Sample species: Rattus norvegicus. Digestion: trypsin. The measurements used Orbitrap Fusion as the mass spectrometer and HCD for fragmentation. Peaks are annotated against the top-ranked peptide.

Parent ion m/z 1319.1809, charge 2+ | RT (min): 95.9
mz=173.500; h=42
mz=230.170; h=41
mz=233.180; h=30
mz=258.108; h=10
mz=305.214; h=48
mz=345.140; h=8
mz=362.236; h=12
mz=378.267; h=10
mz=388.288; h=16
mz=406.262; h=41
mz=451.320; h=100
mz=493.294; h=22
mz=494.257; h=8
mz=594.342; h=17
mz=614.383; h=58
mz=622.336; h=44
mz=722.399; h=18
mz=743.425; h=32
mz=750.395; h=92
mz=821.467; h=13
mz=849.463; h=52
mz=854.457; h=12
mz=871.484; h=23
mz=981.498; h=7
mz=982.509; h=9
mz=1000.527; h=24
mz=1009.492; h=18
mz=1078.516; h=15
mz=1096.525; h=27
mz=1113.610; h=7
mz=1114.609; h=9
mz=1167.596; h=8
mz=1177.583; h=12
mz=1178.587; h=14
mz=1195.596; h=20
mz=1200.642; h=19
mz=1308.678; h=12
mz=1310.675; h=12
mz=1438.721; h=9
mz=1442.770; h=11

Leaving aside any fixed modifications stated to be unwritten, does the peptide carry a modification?
Yes. Mods: a TMTpro tag on the N-terminus, carbamidomethylation on C6 and a TMTpro tag on K17.

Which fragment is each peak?
y1 +K[TMTpro] 451.32, y2 +Y 614.38, y3 +E 743.43, y4 +Q 871.48, y5 +E 1000.53, y6 +L 1113.61, y7 +S 1200.64, y9 +LE 1442.77, b1 +[TMTpro]-T 406.26, b2 +S 493.29, b3 +E 622.34, b4 +Q 750.40, b5 +V 849.46, b6 +C[Carbamidomethyl] 1009.49, b7 +S 1096.53, b8 +V 1195.60, b9 +L 1308.68, y4-NH3 854.46, y5-H2O 982.51, b7-H2O 1078.52, b8-H2O 1177.58, a1 378.27, a3 594.34, a4 722.40, a5 821.47, a6 981.50, a8 1167.60, prec-NH3²⁺ 1310.68, int. EQ 258.11, int. SEQ 345.14, intact tag 305.21, y6 iso1 1114.61, b8-H2O iso1 1178.59

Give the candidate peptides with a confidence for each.
[TMTpro]-TSEQVC[Carbamidomethyl]SVLESLEQEYK[TMTpro]
Est. probability: 0.99
Runners-up: none

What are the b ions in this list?
b1, b2, b3, b4, b5, b6, b7, b8 and b9.

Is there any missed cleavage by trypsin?
Missed cleavages: none.